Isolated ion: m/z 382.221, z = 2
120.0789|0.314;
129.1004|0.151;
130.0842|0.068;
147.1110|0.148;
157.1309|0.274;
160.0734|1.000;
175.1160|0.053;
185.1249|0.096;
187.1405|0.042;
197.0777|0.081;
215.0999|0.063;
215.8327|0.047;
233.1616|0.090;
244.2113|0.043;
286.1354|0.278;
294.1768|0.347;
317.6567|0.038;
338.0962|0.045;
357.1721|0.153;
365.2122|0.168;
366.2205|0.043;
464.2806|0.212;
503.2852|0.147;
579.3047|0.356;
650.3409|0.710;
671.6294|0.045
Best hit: IADVAFK (secure)
Modified residues: none
Elemental formula: C36H58N8O10
Theoretical neutral mass: 762.4276 Da
Intensity explained: 67%
Bond coverage: 6 of 6
Residues whose order the peaks leave open: none
Labelled peaks: imm(F) 120.0789 | y1-H2O 129.1004 | y1-NH3 130.0842 | y1 147.1110 | a2 157.1309 | b2 185.1249 | DV internal 215.0999 | ADV internal 286.1354 | y2 294.1768 | ADVA internal 357.1721 | y3 365.2122 | y4 464.2806 | y5 579.3047 | y6 650.3409

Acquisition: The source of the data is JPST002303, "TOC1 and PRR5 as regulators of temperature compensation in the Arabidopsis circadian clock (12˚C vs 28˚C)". Material from Arabidopsis thaliana was analysed. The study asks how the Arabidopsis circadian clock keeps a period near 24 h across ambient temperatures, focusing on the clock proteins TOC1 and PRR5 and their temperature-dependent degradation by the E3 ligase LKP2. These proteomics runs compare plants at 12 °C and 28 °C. The protein sample was treated with trypsin for digestion. Measured on Orbitrap Exploris 480 (HCD).